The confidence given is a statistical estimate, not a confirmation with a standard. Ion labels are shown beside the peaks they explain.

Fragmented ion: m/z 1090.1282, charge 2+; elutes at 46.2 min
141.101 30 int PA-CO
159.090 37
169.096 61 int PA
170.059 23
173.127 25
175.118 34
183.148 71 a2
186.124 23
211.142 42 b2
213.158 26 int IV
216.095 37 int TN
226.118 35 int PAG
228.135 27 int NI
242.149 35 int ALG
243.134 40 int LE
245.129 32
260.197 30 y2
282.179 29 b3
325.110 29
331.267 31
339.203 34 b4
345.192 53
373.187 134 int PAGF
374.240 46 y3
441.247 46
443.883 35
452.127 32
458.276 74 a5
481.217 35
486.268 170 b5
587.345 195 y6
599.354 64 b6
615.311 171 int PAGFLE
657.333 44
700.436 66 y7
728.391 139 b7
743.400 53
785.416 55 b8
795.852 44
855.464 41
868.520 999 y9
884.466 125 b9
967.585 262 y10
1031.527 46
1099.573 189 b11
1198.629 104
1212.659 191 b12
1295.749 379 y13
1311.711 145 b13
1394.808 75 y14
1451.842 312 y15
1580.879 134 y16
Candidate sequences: {"IPAGFLEGVTNIVPALGGVNLK": "99%"}
PTMs: none
Elemental formula: C101H167N25O28
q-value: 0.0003
Order not fixed by the main ion series: I1-P2, T10-N11, P14-A15, G17-V19, L21-K22

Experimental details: Species of origin: Arabidopsis thaliana. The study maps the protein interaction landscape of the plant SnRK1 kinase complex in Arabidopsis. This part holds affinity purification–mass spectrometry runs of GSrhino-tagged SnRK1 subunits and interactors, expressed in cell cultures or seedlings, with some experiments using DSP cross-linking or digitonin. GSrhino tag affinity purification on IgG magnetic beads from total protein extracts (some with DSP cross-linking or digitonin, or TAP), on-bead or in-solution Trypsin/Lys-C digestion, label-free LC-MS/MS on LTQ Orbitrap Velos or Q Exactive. The digesting enzyme was trypsin.